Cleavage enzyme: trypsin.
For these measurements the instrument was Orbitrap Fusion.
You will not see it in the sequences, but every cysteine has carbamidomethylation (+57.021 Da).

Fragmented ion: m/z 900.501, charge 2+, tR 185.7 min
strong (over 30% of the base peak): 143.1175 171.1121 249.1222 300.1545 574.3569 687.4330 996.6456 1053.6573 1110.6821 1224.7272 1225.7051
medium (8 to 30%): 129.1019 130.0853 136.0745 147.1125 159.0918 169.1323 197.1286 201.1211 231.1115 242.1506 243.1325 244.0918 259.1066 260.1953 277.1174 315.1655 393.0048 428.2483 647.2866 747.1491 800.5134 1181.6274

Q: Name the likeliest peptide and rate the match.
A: GIEFENGGPVLISNLIK
Estimated probability: 99%

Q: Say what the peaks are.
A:
ion	m/z
y5	574.3569
b2	171.1121
a2	143.1175
b3	300.1545
int EF-28	249.1222
y12	1224.7272
y9	996.6456
y11	1110.6821
y10	1053.6573
y6	687.4330
int LISN	428.2483
y1	147.1125
int EF	277.1174
int ISN	315.1655
y1-18	129.1019
y7	800.5134
y2	260.1953
int EF-18	259.1066
int IE	243.1325
int EN	244.0918
int PV	197.1286
int PV-28	169.1323
int IS	201.1211
y1-17	130.0853

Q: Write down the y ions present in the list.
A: y1, y2, y5, y6, y7, y9, y10, y11 and y12.

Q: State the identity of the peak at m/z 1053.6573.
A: m/z 1053.6573 is labelled y10, which refers to the last 10 residues (GPVLISNLIK), charge 1+.

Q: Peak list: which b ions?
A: b2 and b3.